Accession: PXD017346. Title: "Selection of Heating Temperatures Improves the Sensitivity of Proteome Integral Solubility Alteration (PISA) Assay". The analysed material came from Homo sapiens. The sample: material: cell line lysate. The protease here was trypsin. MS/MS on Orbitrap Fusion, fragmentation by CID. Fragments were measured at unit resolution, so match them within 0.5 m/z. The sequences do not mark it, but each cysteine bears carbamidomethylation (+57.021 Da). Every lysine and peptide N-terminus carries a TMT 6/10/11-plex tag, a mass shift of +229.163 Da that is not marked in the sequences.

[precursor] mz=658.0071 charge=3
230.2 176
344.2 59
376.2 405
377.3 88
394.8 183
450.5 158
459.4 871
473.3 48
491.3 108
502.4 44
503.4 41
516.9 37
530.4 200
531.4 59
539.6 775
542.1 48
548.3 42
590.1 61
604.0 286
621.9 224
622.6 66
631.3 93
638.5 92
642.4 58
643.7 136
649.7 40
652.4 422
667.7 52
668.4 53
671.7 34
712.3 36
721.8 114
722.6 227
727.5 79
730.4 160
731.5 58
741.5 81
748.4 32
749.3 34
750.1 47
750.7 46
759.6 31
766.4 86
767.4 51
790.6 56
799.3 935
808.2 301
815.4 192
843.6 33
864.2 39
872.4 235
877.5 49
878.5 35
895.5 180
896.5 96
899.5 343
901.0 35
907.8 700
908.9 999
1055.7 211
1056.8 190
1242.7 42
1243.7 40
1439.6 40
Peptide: NGETVPIDEQFDK and a sodium ion in place of a proton (+21.982 Da), position not fixed by the fragments (90%)
Source protein: Kinesin-1 heavy chain (KIF5B, P33176); Organism: Homo sapiens; Neutral mass: 1970.999 Da
Identified fragments:
mz,ion
799.3,b12^2+
539.6,b8^2+
376.2,y1
604.0,b9^2+
621.9,y8^2+
530.4,b3 or b8-H2O^2+
895.5,y5
730.4,b5
721.8,y10^2+
491.3,y2
896.5,y5 iso1
631.3,b4
638.5,y3
377.3,y1 iso1
766.4,y4
741.5,b11^2+
344.2,b1
731.5,b5 iso1
767.4,y4 iso1
877.5,y5-H2O
473.3,y2-H2O
502.4,a3
1242.7,y8
1243.7,y8 iso1
516.9,y6^2+
712.3,b5-H2O
749.3,y4-NH3
748.4,y4-H2O